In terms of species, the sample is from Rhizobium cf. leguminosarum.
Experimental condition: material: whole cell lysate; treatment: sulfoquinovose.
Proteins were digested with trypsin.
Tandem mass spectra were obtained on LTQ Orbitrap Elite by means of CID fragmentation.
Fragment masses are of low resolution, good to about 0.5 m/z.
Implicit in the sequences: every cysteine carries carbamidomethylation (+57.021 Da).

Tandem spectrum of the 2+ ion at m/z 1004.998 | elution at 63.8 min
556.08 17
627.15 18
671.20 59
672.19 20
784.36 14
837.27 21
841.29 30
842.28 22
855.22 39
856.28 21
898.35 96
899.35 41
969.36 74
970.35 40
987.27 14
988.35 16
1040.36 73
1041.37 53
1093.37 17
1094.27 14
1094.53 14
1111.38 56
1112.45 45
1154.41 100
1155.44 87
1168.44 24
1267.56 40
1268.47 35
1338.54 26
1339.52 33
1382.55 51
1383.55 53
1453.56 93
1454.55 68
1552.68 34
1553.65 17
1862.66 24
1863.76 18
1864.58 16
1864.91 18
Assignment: GAEQAVADINAAGGIN(-17.03)GEQIK
Reliability: 65%
Other possibilities: GAEQAVADINAAGGINGEQ(-17.03)IK (5%)
Measured neutral mass: 2007.981 Da
Labelled peaks for the first candidate:
556.08 17 b6
627.15 18 b7
671.20 59 y6
672.19 20 y6 isotope
784.36 14 y7
837.27 21 b9-H2O
841.29 30 y8
842.28 22 ?
855.22 39 b9
856.28 21 b9 isotope
898.35 96 y9
899.35 41 y9 isotope
969.36 74 y10
970.35 40 y10 isotope
987.27 14 ?
988.35 16 ?
1040.36 73 y11
1041.37 53 y11 isotope
1093.37 17 b12-H2O
1094.27 14 b12-H2O isotope
1094.53 14 ?
1111.38 56 b12
1112.45 45 b12 isotope
1154.41 100 y12
1155.44 87 y12 isotope
1168.44 24 b13
1267.56 40 y13
1268.47 35 y13 isotope
1338.54 26 b15
1339.52 33 ?
1382.55 51 y14
1383.55 53 y14 isotope
1453.56 93 y15
1454.55 68 y15 isotope
1552.68 34 y16
1553.65 17 y16 isotope
1862.66 24 b20
1863.76 18 ?
1864.58 16 ?
1864.91 18 ?